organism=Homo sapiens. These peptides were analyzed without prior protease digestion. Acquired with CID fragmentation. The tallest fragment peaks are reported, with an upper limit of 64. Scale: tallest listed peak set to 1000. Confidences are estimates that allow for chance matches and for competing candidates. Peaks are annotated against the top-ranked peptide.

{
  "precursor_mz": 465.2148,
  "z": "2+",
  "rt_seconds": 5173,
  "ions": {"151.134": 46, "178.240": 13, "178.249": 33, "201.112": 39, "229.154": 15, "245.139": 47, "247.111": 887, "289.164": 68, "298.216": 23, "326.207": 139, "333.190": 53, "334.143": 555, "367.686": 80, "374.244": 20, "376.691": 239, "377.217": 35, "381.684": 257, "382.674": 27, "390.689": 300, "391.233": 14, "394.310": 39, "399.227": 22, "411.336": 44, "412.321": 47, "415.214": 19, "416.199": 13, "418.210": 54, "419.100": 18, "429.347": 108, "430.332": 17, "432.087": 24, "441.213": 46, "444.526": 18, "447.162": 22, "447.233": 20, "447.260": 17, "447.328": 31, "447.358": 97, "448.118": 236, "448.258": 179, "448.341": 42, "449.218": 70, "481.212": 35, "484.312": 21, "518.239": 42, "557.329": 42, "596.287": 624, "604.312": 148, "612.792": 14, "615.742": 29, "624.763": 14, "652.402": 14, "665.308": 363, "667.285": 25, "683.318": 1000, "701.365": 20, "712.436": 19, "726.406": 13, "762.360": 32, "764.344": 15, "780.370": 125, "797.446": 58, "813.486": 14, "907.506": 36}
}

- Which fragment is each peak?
    247.11 y_2+
  334.14 y_3+
  481.21 y_4+
  449.22 b_4+
  596.29 b_5+
  683.32 b_6+
  780.37 b_7+
  667.29 y_6-H2O+
  764.34 y_7-H2O+
  665.31 b_6-H2O+
  762.36 b_7-H2O+

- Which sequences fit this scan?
  FPGFFSPM (prob. 99%)
Probable second peptide in the scan: FILPIGATV, charge 2, m/z 465.79; its peaks: b_3+ 374.24, y_6+ 557.33, b_7+ 712.44, b_8+ 813.49